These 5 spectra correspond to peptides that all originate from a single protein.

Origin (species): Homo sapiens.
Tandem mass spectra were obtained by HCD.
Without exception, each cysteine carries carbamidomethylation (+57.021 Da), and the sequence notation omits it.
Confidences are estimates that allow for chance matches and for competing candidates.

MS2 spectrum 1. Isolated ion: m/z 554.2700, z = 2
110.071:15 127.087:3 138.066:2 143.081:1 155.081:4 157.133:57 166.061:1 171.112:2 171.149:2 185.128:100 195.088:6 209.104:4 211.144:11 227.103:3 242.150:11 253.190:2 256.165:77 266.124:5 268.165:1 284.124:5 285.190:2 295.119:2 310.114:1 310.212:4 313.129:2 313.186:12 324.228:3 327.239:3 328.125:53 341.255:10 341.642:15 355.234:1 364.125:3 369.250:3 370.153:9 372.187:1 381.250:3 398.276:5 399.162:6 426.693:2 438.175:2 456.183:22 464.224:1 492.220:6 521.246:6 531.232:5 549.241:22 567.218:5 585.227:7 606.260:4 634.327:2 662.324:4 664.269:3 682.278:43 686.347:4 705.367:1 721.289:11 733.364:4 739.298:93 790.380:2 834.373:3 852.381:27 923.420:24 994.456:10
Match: LAALGPEGAHGD - 0.90
Ion assignments: Imm-H at 110.071; int. GP-CO at 127.087; int. AA at 143.081; int. GP at 155.081; a2 at 157.133; int. LG at 171.112; b2 at 185.128; int. HG at 195.088; int. AH at 209.104; int. PE at 227.103; int. ALG at 242.150; b3 at 256.165; int. GAH at 266.124; int. LGP at 268.165; int. GPE at 284.124; y3-H2O at 310.114; int. AALG at 313.186; y3 at 328.125; a4 at 341.255; y7++ at 341.642; b4 at 369.250; y8++ at 370.153; y4 at 399.162; y9++ at 426.693; y5-H2O at 438.175; y5 at 456.183; int. PEGAH at 492.220; int. PEGAHG at 549.241; y6-H2O at 567.218; y6 at 585.227; y7-H2O at 664.269; y7 at 682.278; y8-H2O at 721.289; y8 at 739.298; y9-H2O at 834.373; y9 at 852.381; y10 at 923.420; y11 at 994.456

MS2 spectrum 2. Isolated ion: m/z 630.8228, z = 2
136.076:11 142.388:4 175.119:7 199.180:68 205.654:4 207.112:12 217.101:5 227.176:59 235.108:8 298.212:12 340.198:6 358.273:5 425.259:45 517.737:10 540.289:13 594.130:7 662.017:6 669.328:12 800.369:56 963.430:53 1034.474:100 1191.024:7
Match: ILAYMEDHLR - 0.99
Ion assignments: Imm-Y at 136.076; y1 at 175.119; a2 at 199.180; int. AY-CO at 207.112; b2 at 227.176; int. AY at 235.108; b3 at 298.212; y3 at 425.259; y8++ at 517.737; y4 at 540.289; y5 at 669.328; y6 at 800.369; y7 at 963.430; y8 at 1034.474

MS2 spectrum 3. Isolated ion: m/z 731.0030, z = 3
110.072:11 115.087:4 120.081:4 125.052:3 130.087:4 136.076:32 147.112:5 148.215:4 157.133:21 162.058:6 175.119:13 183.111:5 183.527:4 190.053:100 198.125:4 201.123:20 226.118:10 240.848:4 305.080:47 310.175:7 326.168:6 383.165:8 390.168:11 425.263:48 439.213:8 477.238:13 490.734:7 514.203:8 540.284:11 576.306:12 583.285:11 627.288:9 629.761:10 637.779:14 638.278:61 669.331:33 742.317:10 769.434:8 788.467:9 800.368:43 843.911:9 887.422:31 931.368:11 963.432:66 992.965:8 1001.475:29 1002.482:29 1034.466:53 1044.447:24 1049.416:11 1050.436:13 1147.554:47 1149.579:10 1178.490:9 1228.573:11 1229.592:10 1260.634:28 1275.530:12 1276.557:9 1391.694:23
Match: [+42.0106]-M[+15.9949]DISTGHMILAYMEDHLR - 0.99
Ion assignments: Imm-H at 110.072; Imm-Y at 136.076; a1 at 162.058; y1 at 175.119; int. IS-H2O at 183.111; b1 at 190.053; int. IS at 201.123; b2 at 305.080; y5-H2O++ at 326.168; int. STGH at 383.165; a3 at 390.168; y3 at 425.263; int. GHMI at 439.213; y4 at 540.284; y5 at 669.331; y6 at 800.368; y14++ at 843.911; y15++ at 887.422; b8 at 931.368; y7 at 963.432; y17-NH3++ at 992.965; y17++ at 1001.475; y8 at 1034.466; b9 at 1044.447; y9 at 1147.554; b11 at 1228.573; y10 at 1260.634; y11 at 1391.694

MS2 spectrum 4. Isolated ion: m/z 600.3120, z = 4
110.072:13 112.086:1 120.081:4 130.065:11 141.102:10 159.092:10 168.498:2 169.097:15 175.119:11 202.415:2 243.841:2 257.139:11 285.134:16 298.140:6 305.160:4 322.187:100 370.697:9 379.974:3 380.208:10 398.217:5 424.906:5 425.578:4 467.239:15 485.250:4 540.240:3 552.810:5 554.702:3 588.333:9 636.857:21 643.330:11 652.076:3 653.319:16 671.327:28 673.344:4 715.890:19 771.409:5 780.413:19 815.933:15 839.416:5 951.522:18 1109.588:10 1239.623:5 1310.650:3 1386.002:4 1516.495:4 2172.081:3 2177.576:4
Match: HFLSWPAEGTPASTRPLLDFR - 0.99
Ion assignments: Imm-H at 110.072; Imm-R-NH3 at 112.086; Imm-F at 120.081; int. PA-CO at 141.102; Imm-W at 159.092; int. PA at 169.097; y1 at 175.119; a2 at 257.139; b2 at 285.134; int. PAE at 298.140; y2-NH3 at 305.160; y2 at 322.187; b3-H2O at 380.208; b3 at 398.217; y11+++ at 424.906; b4-H2O at 467.239; b4 at 485.250; y9++ at 552.810; y10++ at 588.333; y11++ at 636.857; a5 at 643.330; b5-H2O at 653.319; b5 at 671.327; y13++ at 715.890; y14-H2O++ at 771.409; y14++ at 780.413; y15++ at 815.933; b7 at 839.416

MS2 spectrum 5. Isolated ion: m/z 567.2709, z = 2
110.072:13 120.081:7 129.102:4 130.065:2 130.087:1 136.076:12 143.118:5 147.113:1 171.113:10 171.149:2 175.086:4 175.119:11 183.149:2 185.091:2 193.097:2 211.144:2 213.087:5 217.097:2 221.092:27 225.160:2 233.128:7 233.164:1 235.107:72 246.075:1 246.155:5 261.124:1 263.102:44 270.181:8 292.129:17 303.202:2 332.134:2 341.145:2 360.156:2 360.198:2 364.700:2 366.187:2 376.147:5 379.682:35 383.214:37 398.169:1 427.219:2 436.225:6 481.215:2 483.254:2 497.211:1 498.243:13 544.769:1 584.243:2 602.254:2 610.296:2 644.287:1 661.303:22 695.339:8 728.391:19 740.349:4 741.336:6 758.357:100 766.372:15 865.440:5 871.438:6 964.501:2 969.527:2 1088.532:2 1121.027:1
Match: DFLPYDHAR - 0.99
Ion assignments: Imm-H at 110.072; Imm-F at 120.081; Imm-Y at 136.076; y1 at 175.119; int. LP-CO at 183.149; int. LP at 211.144; int. PY-CO at 233.128; a2 at 235.107; y2 at 246.155; int. PY at 261.124; b2 at 263.102; y3-NH3 at 366.187; int. PYD at 376.147; y6++ at 379.682; y3 at 383.214; y7-H2O++ at 427.219; y7++ at 436.225; y4-NH3 at 481.215; y4 at 498.243; int. PYDHA at 584.243; y5 at 661.303; y6-H2O at 740.349; y6-NH3 at 741.336; y6 at 758.357; y7 at 871.438

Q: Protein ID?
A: Receptor-type tyrosine-protein phosphatase-like N (PTPRN, Q16849).

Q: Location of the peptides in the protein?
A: LAALGPEGAHGD (612-623), MDISTGHMILAYMEDHLR (687-704), ILAYMEDHLR (695-704), DFLPYDHAR (742-750), HFLSWPAEGTPASTRPLLDFR (871-891).

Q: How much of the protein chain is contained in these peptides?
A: They cover 60 of 979 residues (6%).